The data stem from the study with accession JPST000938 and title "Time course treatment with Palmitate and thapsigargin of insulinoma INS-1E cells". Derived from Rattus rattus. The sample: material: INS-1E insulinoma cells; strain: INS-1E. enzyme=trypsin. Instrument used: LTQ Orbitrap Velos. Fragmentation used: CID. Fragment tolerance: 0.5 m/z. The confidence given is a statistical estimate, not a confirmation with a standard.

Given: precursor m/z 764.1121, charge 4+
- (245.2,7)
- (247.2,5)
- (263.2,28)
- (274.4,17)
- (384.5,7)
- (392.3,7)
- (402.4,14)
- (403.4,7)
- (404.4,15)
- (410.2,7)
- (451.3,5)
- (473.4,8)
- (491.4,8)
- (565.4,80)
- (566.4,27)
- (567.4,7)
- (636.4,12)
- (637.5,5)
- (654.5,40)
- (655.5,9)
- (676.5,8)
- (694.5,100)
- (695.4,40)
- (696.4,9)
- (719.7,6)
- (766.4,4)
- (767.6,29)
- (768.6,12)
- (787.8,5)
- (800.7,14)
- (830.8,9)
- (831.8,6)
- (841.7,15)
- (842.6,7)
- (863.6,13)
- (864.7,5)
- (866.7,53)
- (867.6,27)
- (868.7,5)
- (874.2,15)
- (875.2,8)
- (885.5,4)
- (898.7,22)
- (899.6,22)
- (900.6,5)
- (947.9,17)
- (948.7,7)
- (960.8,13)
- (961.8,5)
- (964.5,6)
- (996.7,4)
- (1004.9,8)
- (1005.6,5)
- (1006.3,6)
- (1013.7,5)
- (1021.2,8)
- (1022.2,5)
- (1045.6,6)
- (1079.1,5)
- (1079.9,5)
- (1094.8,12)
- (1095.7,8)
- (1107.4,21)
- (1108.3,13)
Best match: [iTRAQ8plex]-VSYLVFDEADRM[Oxidation]FDM[Oxidation]GFEYQVR [very high]
Modifications: an iTRAQ 8-plex tag on the N-terminus, oxidation on M12 and oxidation on M15
Chemical formula: C130[13C]7H201N32[15N]O42S2
Backbone bonds with an ion: 17 of 21
Protein match: ATP-dependent RNA helicase DDX42 (Ddx42, A0A8I5ZLP6)
Location: 455-476
Ion assignments: 274.4 is y2, 402.4 is y3, 404.4 is b1, 473.4 is b2-H2O, 491.4 is b2, 565.4 is y4, 566.4 is y4 M+1, 636.4 is b3-H2O, 637.5 is b3-H2O M+1, 654.5 is b3, 655.5 is b3 M+1, 676.5 is y5-H2O, 694.5 is y5, 695.4 is y5 M+1, 767.6 is b4, 768.6 is b4 M+1, 800.7 is b11++, 841.7 is y6, 842.6 is y6 M+1, 863.6 is y13++, 866.7 is b5, 867.6 is b5 M+1, 874.2 is b12++, 898.7 is y7, 947.9 is b13++, 1004.9 is b14++, 1013.7 is b6, 1021.2 is y16++, 1045.6 is y8, 1094.8 is y17++, 1107.4 is b16++